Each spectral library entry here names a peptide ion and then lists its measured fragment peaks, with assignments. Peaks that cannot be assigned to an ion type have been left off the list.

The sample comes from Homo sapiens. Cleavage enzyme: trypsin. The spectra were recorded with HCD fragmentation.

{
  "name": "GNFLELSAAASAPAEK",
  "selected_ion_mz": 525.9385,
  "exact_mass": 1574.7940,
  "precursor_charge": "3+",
  "mass_to_charge": [884.443,815.421,761.382,744.387,743.372,673.352,657.329,655.342,602.315,561.273,544.240,515.284,444.246,432.225,426.234,415.198,390.202,372.191,363.691,347.193,319.140,298.140,291.145,276.156,261.160,258.145,243.134,240.134,233.165,230.114,222.627,215.139,212.103,201.124,172.072,169.097,159.077,155.045,147.113,143.082,131.081,129.103,120.081,115.087],
  "height": [0.03,0.17,0.02,0.37,0.05,0.71,0.02,0.08,0.91,0.02,0.06,0.28,1.00,0.03,0.06,0.05,0.07,0.02,0.06,0.07,0.26,0.18,0.02,0.10,0.15,0.10,0.20,0.03,0.30,0.03,0.05,0.15,0.05,0.03,0.45,0.05,0.14,0.16,0.06,0.10,0.09,0.03,0.37,0.06],
  "ion": ["y10-H2O","y9","b7","y8","b7-H2O","y7","b6-NH3","y7-H2O","y6","b5","b5-NH3","y5","y4","b4","y4-H2O","b4-NH3","internal FLE","internal FLE-H2O","y8-H2O(2+)","y3","b3","internal PAE","a3","y2","internal FL","y5(2+)","internal LE","internal APA","internal FL-CO","internal SAA","y4(2+)","internal LE-CO","internal SAA-H2O","internal LS","b2","internal AP","internal SA","b2-NH3","y1","internal AA","internal SA-CO","y1-H2O","Imm-F","internal AA-CO"]
}
Confidence: confident

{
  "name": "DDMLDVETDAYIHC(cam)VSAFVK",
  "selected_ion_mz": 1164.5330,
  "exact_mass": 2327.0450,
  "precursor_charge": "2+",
  "mass_to_charge": [1853.861,1738.853,1640.787,1639.786,1510.728,1410.687,1409.687,1294.652,1223.623,1105.437,1060.558,1049.501,947.476,927.439,869.926,818.317,810.422,689.282,650.387,590.214,572.207,551.318,475.187,464.284,457.228,457.174,447.192,393.248,362.102,360.158,344.146,334.106,247.075,246.182,231.061,229.119,201.123,147.113,130.086,129.102,120.081,104.053],
  "height": [0.20,0.08,0.36,0.32,0.28,0.18,0.11,0.21,0.22,0.07,0.25,0.08,0.70,0.19,0.12,0.07,0.34,0.28,0.09,0.76,0.10,0.28,0.44,0.08,0.05,0.06,0.05,0.17,1.00,0.28,0.06,0.17,0.07,0.09,0.29,0.09,0.06,0.26,0.08,0.11,0.22,0.69],
  "ion": ["y16","y15","y14 M+1","y14","y13","y12 M+1","y12","y11","y10","b10","y9","y18(2+)","y8","y16(2+)","y15(2+)","b7","y7","b6","y6","b5","b5-H2O","y5","b4","y4","internal LDVE","b4-H2O","a4","y3","b3","internal DML","internal DVE","a3","internal DM","y2","b2","internal LD","internal LD-CO","y1","y1-NH3","y1-H2O","Imm-F","Imm-M"]
}
Confidence: confident

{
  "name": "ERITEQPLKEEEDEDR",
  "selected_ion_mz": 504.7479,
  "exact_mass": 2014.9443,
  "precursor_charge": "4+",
  "mass_to_charge": [1049.447,921.346,903.337,792.305,757.393,685.815,663.263,630.296,629.326,621.789,621.289,612.310,611.319,601.337,581.764,534.218,525.224,516.218,500.288,482.277,472.288,420.535,419.191,401.180,381.224,306.167,290.147,286.152,269.127,268.143,245.080,211.146,183.150,175.120],
  "height": [0.39,0.50,0.12,0.10,0.29,0.12,0.12,1.00,0.74,0.09,0.06,0.06,0.20,0.20,0.10,0.48,0.38,0.06,0.36,0.36,0.06,0.06,0.30,0.06,0.07,0.05,0.29,0.08,0.08,0.09,0.05,0.08,0.34,0.32],
  "ion": ["y8","y7","y7-H2O","y6","b6","y11-NH3(2+)","y5","y10(2+)","b5","y10-NH3(2+)","y10-H2O(2+)","b5-NH3","b5-H2O","a5","y9(2+)","y4","y8(2+)","y8-H2O(2+)","b4","b4-H2O","a4","y10(3+)","y3","y3-H2O","b3-H2O","b5-H2O(2+)","y2","b2","b2-NH3","b2-H2O","internal ED","internal PL","internal PL-CO","y1"]
}
Confidence: confident

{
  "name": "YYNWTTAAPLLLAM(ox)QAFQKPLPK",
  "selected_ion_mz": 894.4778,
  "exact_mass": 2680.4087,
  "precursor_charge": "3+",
  "mass_to_charge": [1711.000,1646.992,1500.837,1436.850,1387.775,1274.688,1210.690,1203.648,1139.646,1056.608,954.395,928.550,857.523,856.002,824.498,823.997,710.449,582.395,508.347,454.302,441.175,437.310,395.264,347.137,345.175,327.133,324.227,301.128,299.138,278.113,273.134,257.160,244.165,240.133,227.174,226.154,211.144,199.180,183.148,173.092,159.092,147.112,136.075,129.102,120.080],
  "height": [0.26,0.25,0.10,0.11,0.17,0.26,0.19,0.17,0.10,0.12,0.10,0.15,0.21,0.22,0.12,0.10,0.08,0.23,0.09,0.33,0.43,0.10,0.08,0.08,0.11,0.46,0.22,0.17,0.98,0.16,0.24,0.08,0.51,0.09,0.08,0.08,0.22,0.07,0.18,0.08,0.19,0.07,1.00,0.29,0.24],
  "ion": ["y15","y15-CH4SO","y13","y13-CH4SO","y12","y11","y11-CH4SO","y10","y10-CH4SO","y9","b8-NH3","y8","y7","y15(2+)","y15-CH4SO(2+) M+1","y15-CH4SO(2+)","y6","y5","internal PLLLA","y4","b3","internal PLLL","internal APLL","internal AM(ox)Q","internal TTAA","b2","internal PLL","internal NW","a2","internal YN","internal NW-CO","internal QK","y2","internal AAP","internal LL","y2-H2O","internal PL","internal LL-CO","internal PL-CO","internal TA","Imm-W","y1","Imm-Y","y1-H2O","Imm-F"]
}
Confidence: confident